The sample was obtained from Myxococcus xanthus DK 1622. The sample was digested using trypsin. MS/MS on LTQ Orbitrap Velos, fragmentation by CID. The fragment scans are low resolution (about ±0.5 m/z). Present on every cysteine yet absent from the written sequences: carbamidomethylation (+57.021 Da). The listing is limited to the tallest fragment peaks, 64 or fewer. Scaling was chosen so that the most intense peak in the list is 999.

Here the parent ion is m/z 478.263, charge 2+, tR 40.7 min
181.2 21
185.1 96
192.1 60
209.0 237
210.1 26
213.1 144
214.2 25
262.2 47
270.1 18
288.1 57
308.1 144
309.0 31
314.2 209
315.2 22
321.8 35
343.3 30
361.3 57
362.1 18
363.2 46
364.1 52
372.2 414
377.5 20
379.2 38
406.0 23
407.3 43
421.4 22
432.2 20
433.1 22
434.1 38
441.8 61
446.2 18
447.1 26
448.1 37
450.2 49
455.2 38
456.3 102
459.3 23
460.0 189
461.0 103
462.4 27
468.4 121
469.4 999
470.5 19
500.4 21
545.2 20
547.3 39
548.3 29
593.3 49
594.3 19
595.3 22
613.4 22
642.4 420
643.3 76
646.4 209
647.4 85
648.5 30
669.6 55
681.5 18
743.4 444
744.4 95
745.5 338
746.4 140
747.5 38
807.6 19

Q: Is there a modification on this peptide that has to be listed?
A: No, there is none to report.

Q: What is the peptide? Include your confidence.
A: LVTPSDPAR
Probability: 0.95
Alternatives: none

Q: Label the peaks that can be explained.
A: prec-H2O++ at 469.4 | y7 at 743.4 | y6 at 642.4 | y7++ at 372.2 | b3 at 314.2 | b2 at 213.1 | a2 at 185.1 | y7 isotope at 744.4 | y6 isotope at 643.3 | y3 at 343.3 | b6-H2O at 595.3 | b6 at 613.4 | y5 at 545.2

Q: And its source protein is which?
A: Aminotransferase, class V (MXAN_5155, Q1D215), residues 394 to 402.